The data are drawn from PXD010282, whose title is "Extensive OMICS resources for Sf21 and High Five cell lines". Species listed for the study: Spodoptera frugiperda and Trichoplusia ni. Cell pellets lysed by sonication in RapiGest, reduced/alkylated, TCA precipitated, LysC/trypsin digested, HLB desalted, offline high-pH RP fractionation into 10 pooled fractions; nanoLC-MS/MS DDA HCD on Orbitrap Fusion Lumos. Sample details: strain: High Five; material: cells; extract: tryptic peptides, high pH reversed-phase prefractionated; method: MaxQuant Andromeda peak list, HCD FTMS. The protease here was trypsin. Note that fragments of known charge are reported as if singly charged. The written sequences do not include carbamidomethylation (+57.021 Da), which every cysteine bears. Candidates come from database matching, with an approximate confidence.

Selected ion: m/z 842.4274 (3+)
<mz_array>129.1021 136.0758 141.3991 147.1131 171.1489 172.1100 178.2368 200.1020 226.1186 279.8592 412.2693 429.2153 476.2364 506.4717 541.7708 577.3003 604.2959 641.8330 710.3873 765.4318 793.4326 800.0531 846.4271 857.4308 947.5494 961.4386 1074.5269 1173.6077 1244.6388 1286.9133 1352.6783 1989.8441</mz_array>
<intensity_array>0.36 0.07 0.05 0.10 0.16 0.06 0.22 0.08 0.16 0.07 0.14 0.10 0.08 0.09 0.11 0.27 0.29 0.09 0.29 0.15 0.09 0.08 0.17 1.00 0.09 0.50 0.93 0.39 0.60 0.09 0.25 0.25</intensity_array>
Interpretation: VVGRPSNM[Oxidation]PQAQAVIDEIQEEAK
Est. probability: 0.99
Other candidates: none in contention
Elemental formula: C106H177N31O38S; Error: +0.5 ppm; Matched intensity: 83%; Cleavages seen: 13 of 22
Peak identities:
129.1021 → y_1-H2O
147.1131 → y_1
171.1489 → a_2
172.1100 → int QA-CO
200.1020 → int QA
226.1186 → int PQ
412.2693 → b_4
429.2153 → b_8++
476.2364 → y_4
541.7708 → b_10++
577.3003 → b_11++
604.2959 → y_5
710.3873 → b_7
793.4326 → b_8-CH4SO
846.4271 → y_7
857.4308 → b_8
961.4386 → y_8
1074.5269 → y_9
1173.6077 → y_10
1244.6388 → y_11
1352.6783 → b_13